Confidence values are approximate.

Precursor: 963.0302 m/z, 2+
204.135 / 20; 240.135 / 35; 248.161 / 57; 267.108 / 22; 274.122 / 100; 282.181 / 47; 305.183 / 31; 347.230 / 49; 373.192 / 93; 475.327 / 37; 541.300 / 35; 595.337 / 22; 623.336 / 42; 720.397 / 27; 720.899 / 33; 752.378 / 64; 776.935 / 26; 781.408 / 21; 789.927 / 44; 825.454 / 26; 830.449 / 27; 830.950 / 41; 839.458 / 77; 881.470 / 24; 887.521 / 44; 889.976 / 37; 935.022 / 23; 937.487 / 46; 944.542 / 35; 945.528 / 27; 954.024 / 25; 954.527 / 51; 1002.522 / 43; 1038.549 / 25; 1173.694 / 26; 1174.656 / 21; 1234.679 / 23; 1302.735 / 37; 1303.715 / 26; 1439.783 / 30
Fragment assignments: 248.161 y2 +TK | 347.230 y3 +V | 475.327 y4 +K | 887.521 y8 | 1173.694 y10 +K[+57.0215]T | 1302.735 y11 +E | 1439.783 y12 +H | 720.397 y12++ | 776.935 y13++ +L | 274.122 b2 +LC[+57.0215] | 373.192 b3 +V | 623.336 b5 +LH | 752.378 b6 +E | 937.487 b7 +K[+57.0215] | 1038.549 b8 +T | 1234.679 b10 +PV | 789.927 b13++ +SEK | 839.458 b14++ +V | 889.976 b15++ +T | 781.408 b13-NH3++ | 830.449 b14-H2O++ | 830.950 b14-NH3++ | 881.470 b15-NH3++ | 595.337 a5 | 954.024 prec-H2O++ | 954.527 prec-NH3++ | 267.108 internal HE | 541.300 internal PVSEK | 720.899 y12++ iso1
Interpretation: LC[+57.0215]VLHEK[+57.0215]TPVSEKVTK
Confidence: good
Competing matches: none
Modified residues: carbamidomethylation on C2 and carbamidomethylation on K7
Chemical formula: C84H145N23O26S
Theoretical neutral mass: 1924.0452 Da
Intensity explained: 78%
Cleavages seen: 12 of 15
Protein match: Albumin (ALB, P02769)
Position in protein: 483-498
Taxon: Bos taurus

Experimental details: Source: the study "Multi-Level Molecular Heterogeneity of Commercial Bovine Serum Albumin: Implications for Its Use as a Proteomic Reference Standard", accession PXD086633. The sample derives from Bos taurus. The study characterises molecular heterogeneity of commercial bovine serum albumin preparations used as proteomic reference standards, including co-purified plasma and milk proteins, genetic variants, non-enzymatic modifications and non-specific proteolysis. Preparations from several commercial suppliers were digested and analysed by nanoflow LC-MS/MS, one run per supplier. Conditions of this sample: material: commercial serum albumin preparation; commercial source: VWR; extract: reduced, carbamidomethylated, trypsin digest. Protein cleavage by trypsin. Setup: Q Exactive, HCD.